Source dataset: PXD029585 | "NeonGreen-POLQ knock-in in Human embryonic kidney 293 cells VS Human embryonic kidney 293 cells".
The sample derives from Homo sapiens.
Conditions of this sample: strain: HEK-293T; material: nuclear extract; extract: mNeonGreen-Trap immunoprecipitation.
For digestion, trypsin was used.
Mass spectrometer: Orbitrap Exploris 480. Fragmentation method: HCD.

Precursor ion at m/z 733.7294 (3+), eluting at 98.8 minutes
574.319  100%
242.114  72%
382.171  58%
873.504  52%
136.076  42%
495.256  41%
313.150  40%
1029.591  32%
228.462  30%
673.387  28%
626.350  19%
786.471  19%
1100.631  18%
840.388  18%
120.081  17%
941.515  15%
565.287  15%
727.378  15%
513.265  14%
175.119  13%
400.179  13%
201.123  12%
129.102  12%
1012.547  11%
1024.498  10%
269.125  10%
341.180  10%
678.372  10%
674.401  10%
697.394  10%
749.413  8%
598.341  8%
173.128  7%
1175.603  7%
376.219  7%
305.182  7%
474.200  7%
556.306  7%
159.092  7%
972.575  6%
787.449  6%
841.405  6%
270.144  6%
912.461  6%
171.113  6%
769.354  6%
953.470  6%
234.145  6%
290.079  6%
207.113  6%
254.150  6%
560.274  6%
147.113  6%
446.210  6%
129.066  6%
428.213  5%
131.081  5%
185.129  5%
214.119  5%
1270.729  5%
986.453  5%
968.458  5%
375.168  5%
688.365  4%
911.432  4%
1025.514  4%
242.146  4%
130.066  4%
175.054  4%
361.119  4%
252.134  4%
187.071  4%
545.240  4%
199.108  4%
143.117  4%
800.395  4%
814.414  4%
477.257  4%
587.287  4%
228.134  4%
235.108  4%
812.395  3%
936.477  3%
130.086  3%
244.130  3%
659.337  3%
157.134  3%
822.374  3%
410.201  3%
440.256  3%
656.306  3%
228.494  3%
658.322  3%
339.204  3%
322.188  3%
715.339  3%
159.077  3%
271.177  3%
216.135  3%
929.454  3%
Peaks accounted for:
147.113 y1
234.145 y2
305.182 y3
376.219 y4
574.319 y6
673.387 y7
786.471 y8
873.504 y9
972.575 y10
1029.591 y11
1100.631 y12
1270.729 y14
242.114 b2
313.150 b3
400.179 b4
513.265 b5
626.350 b6
697.394 b7
800.395 b8
986.453 b10
129.102 y1-H2O
130.086 y1-NH3
216.135 y2-H2O
556.306 y6-H2O
382.171 b4-H2O
495.256 b5-H2O
911.432 b9-H2O
968.458 b10-H2O
214.119 a2
129.066 int. AG
131.081 int. AS-CO
143.117 int. GL-CO
157.134 int. LA-CO
159.077 int. AS
171.113 int. GL
173.128 int. SL-CO
175.054 int. AC
185.129 int. LA
187.071 int. EG
199.108 int. PT
201.123 int. SL
228.134 int. AGV
244.130 int. GVS
252.134 int. PTA-H2O
270.144 int. PTA
290.079 int. CEG
341.180 int. PTAA
361.119 int. ACEG
428.213 int. PTAAS
Sequence: (ac)-AQASLLACEGLAGVSLVPTAASK (confidence 99%)
PTMs: acetylation on the N-terminus | Molecular formula: C95H163N25O32S | Precursor error: +2.1 ppm | Protein match: Zinc finger protein 740 (ZNF740, Q8NDX6) | Organism: Homo sapiens | Measured neutral mass: 2198.166 Da | Order not shown by the fragments: A1-Q2, P18-T19